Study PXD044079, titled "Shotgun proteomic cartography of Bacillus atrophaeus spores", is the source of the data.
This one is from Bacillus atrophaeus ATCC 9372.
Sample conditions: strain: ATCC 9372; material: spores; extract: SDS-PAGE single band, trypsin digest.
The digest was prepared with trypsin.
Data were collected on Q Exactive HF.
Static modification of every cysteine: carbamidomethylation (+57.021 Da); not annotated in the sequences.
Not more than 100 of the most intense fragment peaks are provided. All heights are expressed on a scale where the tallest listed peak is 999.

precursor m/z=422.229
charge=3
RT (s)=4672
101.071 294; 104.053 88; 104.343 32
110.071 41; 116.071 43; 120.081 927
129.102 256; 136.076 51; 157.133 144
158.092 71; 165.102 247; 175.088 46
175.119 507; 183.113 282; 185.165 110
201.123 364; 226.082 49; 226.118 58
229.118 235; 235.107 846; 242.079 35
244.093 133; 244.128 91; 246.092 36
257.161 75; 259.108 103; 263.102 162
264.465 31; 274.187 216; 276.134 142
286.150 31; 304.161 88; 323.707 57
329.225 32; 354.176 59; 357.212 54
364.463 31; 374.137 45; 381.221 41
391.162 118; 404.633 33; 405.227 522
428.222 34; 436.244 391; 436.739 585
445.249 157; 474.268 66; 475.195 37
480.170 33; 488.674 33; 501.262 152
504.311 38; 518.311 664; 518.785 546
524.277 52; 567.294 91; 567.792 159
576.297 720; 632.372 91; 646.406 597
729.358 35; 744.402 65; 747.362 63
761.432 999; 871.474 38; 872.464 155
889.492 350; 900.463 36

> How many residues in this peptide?
Residue count: 10.

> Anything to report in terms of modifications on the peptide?
Nope.

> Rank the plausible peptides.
{"LDFQDKLMVR": "99%"}

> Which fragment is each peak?
imm Q 101.071
imm M 104.053
imm F 120.081
y1-NH3+ 158.092
y1+ 175.119
a2+ 201.123
b2+ 229.118
internal DF-CO 235.107
internal QD 244.093
internal DK 244.128
y2-NH3+ 257.161
internal DF 263.102
y2+ 274.187
internal FQ 276.134
y5++ 323.707
internal DKL 357.212
y6++ 381.221
internal DFQ 391.162
y3+ 405.227
y7-H2O++ 436.244
y7-NH3++ 436.739
y7++ 445.249
y4+ 518.311
y8++ 518.785
y9-H2O++ 567.294
y9++ 576.297
y5+ 646.406
b6-H2O+ 729.358
y6-NH3+ 744.402
b6+ 747.362
y6+ 761.432
y7-H2O+ 871.474
y7-NH3+ 872.464
y7+ 889.492

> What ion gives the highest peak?
Assignment for m/z 761.432: y6+, i.e. the last 6 residues (DKLMVR), charge 1+.